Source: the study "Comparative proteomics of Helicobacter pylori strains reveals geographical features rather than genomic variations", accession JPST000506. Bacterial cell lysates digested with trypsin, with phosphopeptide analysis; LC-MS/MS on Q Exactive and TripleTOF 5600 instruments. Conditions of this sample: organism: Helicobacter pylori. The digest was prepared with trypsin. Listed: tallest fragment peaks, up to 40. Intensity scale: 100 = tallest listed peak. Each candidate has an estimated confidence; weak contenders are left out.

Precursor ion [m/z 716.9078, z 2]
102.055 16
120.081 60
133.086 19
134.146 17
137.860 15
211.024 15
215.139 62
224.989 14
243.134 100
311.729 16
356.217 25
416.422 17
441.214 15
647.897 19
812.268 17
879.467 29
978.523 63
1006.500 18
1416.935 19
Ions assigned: y7 at 879.467, y8 +V at 978.523, b2 +IE at 243.134, b3 +L at 356.217, a2 at 215.139, immonium E at 102.055
Best match: IELVVALEEVYR (90%)
Elemental formula: C66H109N15O20
Theoretical neutral mass: 1431.7973 Da
Mass error: +2.6 ppm
Explained intensity: 53%
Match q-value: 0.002
Taxon: Helicobacter pylori